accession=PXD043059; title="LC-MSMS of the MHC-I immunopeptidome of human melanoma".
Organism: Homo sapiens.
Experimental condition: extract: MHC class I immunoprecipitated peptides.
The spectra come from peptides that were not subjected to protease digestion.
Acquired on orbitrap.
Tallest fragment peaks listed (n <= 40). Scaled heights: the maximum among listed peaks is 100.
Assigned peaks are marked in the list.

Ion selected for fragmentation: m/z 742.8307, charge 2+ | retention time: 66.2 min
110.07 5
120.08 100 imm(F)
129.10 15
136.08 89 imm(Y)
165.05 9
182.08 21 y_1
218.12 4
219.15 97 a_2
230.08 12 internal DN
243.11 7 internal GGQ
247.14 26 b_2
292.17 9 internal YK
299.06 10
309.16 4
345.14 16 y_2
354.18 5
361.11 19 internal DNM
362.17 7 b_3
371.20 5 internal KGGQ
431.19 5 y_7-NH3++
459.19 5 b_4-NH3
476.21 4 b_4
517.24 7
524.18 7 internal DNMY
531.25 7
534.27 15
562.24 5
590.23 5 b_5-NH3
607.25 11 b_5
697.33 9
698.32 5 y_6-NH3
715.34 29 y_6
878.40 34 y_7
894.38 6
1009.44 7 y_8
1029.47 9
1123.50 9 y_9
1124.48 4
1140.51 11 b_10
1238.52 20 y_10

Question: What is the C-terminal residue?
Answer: Tyrosine, i.e. Y.

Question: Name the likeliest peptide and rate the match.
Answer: FVDNMYKGGQYY
Chance of being right: 99%
Competing matches: none found

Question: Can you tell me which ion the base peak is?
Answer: m/z 120.08: imm(F), the immonium ion of phenylalanine.

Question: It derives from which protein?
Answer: G-patch domain and KOW motifs-containing protein (GPKOW, Q92917), residues 366 to 377.